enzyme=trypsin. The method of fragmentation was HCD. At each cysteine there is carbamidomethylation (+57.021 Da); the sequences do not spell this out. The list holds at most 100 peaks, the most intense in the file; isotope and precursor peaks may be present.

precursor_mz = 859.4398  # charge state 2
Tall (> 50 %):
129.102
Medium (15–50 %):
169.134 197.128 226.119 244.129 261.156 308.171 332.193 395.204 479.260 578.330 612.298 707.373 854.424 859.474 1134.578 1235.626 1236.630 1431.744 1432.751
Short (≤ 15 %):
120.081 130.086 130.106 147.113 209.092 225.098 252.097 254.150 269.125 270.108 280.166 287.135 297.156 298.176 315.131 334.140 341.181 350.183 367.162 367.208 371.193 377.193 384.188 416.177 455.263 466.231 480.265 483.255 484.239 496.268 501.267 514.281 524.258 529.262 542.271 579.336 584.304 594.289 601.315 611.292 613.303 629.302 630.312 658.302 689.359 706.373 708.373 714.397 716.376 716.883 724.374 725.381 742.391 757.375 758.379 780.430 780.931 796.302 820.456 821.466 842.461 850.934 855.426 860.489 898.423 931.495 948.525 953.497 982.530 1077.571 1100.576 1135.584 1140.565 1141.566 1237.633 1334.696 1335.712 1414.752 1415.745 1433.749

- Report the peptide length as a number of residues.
  The peptide has 15 residues.

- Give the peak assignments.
  120.08 imm(F), 129.10 y1-H2O, 130.09 y1-NH3, 130.11 y1-H2O+i, 147.11 y1, 244.13 y2-NH3, 261.16 y2, 269.13 b2-H2O, 270.11 b2-NH3, 280.17 int. PVT-H2O, 287.14 b2, 298.18 int. PVT, 315.13 int. GEQ, 332.19 y3, 367.16 b3-NH3, 371.19 int. EQI, 384.19 b3, 416.18 int. TGEQ, 455.26 a4, 466.23 b4-NH3, 479.26 y4, 480.27 y4+i, 483.26 b4, 484.24 int. PVTGE, 578.33 y5, 579.34 y5+i, 584.30 b5, 612.30 int. PVTGEQ, 613.30 int. PVTGEQ+i, 689.36 y6-H2O, 707.37 y6, 708.37 y6+i, 716.38 y13(2+), 716.88 y13(2+)+i, 780.43 y14(2+), 780.93 y14(2+)+i, 820.46 y7, 821.47 y7+i, 850.93 prec-NH3(2+), 898.42 b8, 931.50 y8-NH3, 1134.58 y10, 1135.58 y10+i, 1235.63 y11, 1236.63 y11+i, 1237.63 y11+2i, 1334.70 y12, 1431.74 y13, 1432.75 y13+i, 1433.75 y13+2i

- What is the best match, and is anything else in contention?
  (carb)-DKPVTGEQIEVFANK [99%]